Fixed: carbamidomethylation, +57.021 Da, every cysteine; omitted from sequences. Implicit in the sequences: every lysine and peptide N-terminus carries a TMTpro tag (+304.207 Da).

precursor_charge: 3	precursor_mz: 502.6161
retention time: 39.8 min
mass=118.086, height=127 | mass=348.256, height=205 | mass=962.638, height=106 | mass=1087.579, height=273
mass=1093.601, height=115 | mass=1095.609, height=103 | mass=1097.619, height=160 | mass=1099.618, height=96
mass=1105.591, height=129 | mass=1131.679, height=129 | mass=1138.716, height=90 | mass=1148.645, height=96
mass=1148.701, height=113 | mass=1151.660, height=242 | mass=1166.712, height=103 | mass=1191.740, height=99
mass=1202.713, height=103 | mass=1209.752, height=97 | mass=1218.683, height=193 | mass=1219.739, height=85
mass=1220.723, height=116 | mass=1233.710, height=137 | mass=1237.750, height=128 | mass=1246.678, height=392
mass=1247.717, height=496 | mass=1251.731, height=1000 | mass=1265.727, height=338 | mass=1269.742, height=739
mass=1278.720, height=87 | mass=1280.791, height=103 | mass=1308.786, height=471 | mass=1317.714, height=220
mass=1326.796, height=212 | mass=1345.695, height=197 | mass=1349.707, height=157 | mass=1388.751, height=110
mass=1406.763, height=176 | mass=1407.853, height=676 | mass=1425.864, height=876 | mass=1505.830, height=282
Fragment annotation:
ion	m/z
y1	118.086
b3-H3PO4	962.638
b4-H2O	1099.618
b5-H3PO4	1148.701
a5	1218.683
b6-H3PO4	1219.739
b5	1246.678
b6	1317.714
b7	1388.751
prec	1505.830
Suggested sequence: KRS(ph)GEAAV
Confidence: highly likely, 90%
PTMs: phosphorylation on S3 | Formula: C49[13C]14H111N14[15N]4O21P | Precursor error: +0.3 ppm | Share of listed intensity explained: 18% | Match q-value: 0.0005 | Protein match: ATP-dependent 6-phosphofructokinase, muscle type (Pfkm, P47858) | Measured neutral mass: 1504.826 Da | Order not fixed by the main ion series: K1-E5

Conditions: Source organism: Rattus norvegicus. The sample: material: hippocampus; time: aged (70 weeks old at start); extract: phosphopeptide enrichment; tmt mix: ethanol gavage and water gavage rats; fraction: 11. Digested with trypsin. The instrument in this experiment was Q Exactive HF.